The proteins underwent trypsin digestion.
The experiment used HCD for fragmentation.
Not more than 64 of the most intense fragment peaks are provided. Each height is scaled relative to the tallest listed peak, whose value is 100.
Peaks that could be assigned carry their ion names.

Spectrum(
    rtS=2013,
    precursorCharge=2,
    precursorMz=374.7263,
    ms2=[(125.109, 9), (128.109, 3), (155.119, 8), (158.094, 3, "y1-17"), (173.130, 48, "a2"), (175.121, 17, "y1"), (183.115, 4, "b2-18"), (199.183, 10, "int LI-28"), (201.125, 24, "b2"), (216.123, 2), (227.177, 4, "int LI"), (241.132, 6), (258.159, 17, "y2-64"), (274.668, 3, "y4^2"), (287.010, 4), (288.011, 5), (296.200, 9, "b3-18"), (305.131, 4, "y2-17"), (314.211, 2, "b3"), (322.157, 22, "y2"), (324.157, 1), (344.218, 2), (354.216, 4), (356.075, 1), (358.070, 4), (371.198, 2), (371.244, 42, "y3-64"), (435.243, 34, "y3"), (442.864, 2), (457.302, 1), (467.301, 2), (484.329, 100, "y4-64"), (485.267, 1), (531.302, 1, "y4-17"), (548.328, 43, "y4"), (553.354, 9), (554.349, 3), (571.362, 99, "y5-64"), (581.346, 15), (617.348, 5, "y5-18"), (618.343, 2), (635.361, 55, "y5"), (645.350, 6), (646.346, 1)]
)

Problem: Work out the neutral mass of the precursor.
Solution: By the relation M = (m/z − 1.00728) × 2, M is 747.438 Da.

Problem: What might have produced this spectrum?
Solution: LSLIM[Oxidation]R
ID confidence: good, 95%

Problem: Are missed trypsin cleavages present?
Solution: No site was missed.